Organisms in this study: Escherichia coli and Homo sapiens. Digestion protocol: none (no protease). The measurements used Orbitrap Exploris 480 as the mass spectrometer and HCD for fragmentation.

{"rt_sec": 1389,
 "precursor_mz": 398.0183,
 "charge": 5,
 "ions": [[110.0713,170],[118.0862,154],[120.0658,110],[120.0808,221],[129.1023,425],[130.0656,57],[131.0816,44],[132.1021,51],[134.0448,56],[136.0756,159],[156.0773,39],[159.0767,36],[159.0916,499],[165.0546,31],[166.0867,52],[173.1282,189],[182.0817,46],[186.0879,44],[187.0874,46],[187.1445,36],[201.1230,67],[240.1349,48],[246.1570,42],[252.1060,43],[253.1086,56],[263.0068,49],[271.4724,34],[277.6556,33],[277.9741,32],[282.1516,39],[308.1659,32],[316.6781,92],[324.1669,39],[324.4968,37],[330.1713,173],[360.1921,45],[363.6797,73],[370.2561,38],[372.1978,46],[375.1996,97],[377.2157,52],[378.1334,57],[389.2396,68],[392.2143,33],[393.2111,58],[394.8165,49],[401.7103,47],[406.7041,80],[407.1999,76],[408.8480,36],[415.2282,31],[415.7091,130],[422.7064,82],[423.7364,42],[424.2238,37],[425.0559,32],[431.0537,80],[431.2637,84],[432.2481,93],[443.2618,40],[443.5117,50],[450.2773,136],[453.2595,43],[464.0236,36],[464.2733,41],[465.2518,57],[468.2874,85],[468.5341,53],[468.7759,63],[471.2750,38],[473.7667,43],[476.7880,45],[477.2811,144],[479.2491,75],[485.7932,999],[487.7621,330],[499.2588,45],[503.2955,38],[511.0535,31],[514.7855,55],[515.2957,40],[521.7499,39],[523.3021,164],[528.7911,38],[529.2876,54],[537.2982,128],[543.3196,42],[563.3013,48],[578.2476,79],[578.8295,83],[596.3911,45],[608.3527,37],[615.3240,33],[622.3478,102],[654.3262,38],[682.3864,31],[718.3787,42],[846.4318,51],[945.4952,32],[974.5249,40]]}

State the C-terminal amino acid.
Alanine, symbol A.

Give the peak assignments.
  485.7932 y8(2+)
  159.0916 immonium W
  477.2811 y8-NH3(2+)
  415.7091 b8(2+)
  622.3478 y10(2+)
  375.1996 y3
  578.8295 y9(2+)
  406.7041 b8-H2O(2+)
  407.1999 b8-NH3(2+)
  363.6797 b7-NH3(2+)
  372.1978 b7(2+)
  476.7880 y8-H2O(2+)
  596.3911 internal PRLTK
  453.2595 b4-H2O
  246.1570 y2
  515.2957 internal TKER
  503.2955 y4
  471.2750 b4
  615.3240 b6
  308.1659 b6(2+)
  415.2282 y10(3+)

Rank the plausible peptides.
{"RKGESGQSWPRLTKERA": "99%"}

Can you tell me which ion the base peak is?
m/z 485.7932 is y8(2+): the last 8 residues (PRLTKERA), charge 2+.

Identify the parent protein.
Prostaglandin E synthase 3 (PTGES3, Q15185, Homo sapiens), residues 78 to 94.

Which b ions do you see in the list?
b4, b6, b7 and b8.